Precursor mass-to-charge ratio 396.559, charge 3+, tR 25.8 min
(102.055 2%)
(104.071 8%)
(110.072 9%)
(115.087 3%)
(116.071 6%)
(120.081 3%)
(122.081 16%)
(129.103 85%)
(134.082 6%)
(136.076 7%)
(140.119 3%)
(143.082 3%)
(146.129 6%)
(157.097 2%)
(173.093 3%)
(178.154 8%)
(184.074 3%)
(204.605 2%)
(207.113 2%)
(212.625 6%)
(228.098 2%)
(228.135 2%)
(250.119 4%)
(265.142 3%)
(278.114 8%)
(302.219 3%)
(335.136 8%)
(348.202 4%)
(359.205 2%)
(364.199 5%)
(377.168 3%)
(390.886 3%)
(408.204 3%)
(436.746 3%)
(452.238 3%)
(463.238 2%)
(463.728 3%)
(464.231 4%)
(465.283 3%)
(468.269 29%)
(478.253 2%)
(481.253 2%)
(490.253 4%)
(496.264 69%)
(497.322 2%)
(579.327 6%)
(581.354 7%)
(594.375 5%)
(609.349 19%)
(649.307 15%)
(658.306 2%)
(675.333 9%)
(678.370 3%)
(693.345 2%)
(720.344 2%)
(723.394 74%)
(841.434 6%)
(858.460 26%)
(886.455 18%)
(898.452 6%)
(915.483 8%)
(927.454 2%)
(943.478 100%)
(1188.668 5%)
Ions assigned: 146.13 [y_1] | 302.22 [y_3] | 465.28 [y_4] | 579.33 [y_5] | 359.21 [b_3] | 496.26 [b_4] | 609.35 [b_5] | 723.39 [b_6] | 886.46 [b_7] | 943.48 [b_8] | 129.10 [y_1-NH3] | 478.25 [b_4-H2O] | 463.24 [b_8-H2O^2] | 463.73 [b_8-NH3^2] | 468.27 [a_4] | 581.35 [a_5] | 858.46 [a_7] | 915.48 [a_8] | 390.89 [p-NH3^3] | 157.10 [int GV] | 228.14 [int IN] | 250.12 [int NY-CO] | 278.11 [int NY] | 335.14 [int NYG] | 110.07 [H immonium] | 136.08 [Y immonium]
Best match: TRTHINYGVK-(-0.98) - near certain
Modified residues: amidation on the C-terminus | Elemental formula: C52H86N18O14 | Calculated monoisotopic mass: 1186.6571 Da | Share of listed intensity explained: 75% | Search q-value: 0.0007 | Species: Homo sapiens | Observed mass: 1186.655 Da | Order not fixed by the main ion series: T1-T3

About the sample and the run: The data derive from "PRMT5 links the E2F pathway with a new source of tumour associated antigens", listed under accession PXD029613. Species: Homo sapiens. Immunopeptidomics of HLA class I peptides from HCT116 colon cancer cells treated with the PRMT5 inhibitor T1-44 or DMSO vehicle. The aim is to find retained-intron-derived peptides presented on MHC class I after PRMT5 inhibition. Sample conditions: strain: HCT116; material: colon cancer cells. These are peptides measured without any protease digest. The instrument was Orbitrap Fusion Lumos.